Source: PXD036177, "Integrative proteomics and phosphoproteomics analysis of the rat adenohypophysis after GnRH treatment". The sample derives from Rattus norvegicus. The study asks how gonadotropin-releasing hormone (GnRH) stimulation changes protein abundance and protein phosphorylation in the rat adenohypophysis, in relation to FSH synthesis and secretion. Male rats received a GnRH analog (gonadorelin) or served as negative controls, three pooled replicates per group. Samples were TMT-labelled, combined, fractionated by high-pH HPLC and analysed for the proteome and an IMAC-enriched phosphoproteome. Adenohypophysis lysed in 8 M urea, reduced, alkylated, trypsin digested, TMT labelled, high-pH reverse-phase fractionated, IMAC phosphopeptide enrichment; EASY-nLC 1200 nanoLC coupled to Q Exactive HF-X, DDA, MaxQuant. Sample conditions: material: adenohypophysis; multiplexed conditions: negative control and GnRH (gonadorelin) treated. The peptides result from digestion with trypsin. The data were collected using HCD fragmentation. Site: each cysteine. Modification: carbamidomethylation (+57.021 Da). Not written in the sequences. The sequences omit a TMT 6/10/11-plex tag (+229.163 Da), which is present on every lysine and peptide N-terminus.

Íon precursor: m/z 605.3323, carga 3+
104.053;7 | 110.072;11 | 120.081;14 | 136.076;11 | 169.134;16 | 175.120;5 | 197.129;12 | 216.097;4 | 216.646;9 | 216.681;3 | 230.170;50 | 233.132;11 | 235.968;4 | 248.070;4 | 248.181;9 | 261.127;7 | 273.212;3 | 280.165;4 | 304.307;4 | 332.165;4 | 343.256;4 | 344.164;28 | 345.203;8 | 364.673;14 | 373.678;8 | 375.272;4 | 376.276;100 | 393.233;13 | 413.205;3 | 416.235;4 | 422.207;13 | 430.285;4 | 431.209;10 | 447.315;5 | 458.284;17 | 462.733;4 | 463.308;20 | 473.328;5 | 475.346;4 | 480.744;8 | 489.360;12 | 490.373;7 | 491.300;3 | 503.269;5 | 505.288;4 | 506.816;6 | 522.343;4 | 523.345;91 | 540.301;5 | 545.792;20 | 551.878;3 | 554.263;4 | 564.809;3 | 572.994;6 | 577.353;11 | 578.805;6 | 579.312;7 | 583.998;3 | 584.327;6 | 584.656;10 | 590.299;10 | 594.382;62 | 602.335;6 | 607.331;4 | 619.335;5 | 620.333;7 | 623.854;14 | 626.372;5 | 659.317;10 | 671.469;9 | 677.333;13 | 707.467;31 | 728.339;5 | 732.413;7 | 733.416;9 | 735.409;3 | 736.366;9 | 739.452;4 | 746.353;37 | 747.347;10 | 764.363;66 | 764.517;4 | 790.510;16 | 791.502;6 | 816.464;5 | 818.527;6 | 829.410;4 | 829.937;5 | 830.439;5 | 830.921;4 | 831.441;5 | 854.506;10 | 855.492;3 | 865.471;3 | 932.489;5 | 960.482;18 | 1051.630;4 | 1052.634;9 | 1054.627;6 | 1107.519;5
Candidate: DASSSSPVM[Oxidation]LAFK
Confidence: 0.99
Chemical formula: C74[13C]8H134N16[15N]2O25S
Theoretical neutral mass: 1812.9697 Da
Share of listed intensity explained: 58%
Bonds covered: 10 of 12
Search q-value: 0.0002
Taxon: Rattus norvegicus
Measured neutral mass: 1812.975 Da
What each peak is: M immonium (104.053); F immonium (120.081); PV-CO internal (169.134); PV internal (197.129); whole tag (230.170); M[Oxidation]L-CO internal (233.132); M[Oxidation]L internal (261.127); M[Oxidation]LA internal (332.165); PVM[Oxidation] internal (344.164); y1 (376.276); b2 (416.235); b3 (503.269); y2 (523.345); y3-NH3 (577.353); p-CH4SO+++ (583.998); p-CH4SO+++ 13C (584.327); p-CH4SO+++ 13C2 (584.656); b4 (590.299); y3 (594.382); b5-H2O (659.317); b5 (677.333); y4 (707.467); a6 (736.366); b6-H2O (746.353); b6 (764.363); y5 (854.506); a8 (932.489); b8 (960.482); b9 (1107.519)